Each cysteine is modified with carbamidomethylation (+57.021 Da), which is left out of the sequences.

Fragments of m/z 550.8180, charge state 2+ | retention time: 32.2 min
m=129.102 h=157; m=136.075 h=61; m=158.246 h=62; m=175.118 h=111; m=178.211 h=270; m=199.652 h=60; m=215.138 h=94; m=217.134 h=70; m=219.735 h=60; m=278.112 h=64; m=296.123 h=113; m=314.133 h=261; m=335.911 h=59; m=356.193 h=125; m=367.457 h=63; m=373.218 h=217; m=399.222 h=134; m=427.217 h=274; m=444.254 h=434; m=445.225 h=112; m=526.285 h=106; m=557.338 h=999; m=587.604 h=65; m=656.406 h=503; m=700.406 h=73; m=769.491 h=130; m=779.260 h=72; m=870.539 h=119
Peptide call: ETTLVLAPTR
Conf.: near certain
Alternative assignments: none close
Modifications: none
Elemental formula: C48H85N13O16
Calculated monoisotopic mass: 1099.6237 Da
Mass error: -2.1 ppm
Intensity explained: 72%
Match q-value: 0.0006
Protein: 2,4-dienoyl-coA reductase (MSMEG_5124, A0R2I2)
Species: Mycolicibacterium smegmatis
Neutral mass: 1099.621 Da
Order taken from the database: E1-T2, P8-T9
Marked peaks: 175.118 y1, 215.138 internal TL, 314.133 b3-H2O, 356.193 y3-NH3, 373.218 y3, 427.217 b4-H2O, 444.254 y4, 445.225 b4, 526.285 b5-H2O, 557.338 y5, 656.406 y6, 769.491 y7, 870.539 y8

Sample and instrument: Species of origin: Mycolicibacterium smegmatis. Conditions of this sample: material: cells; genotype: CarD-FLAG; treatment: anhydrotetracycline induction; dose: 1 ng/mL anhydrotetracycline; time: stationary phase (24 h); medium: Middlebrook 7H9 with 0.2% glycerol and 0.05% Tween 80; extract: anti-FLAG immunoprecipitation eluate. Proteins were subjected to digestion with trypsin. Instrument used: Orbitrap Fusion Lumos. Fragmentation used: HCD.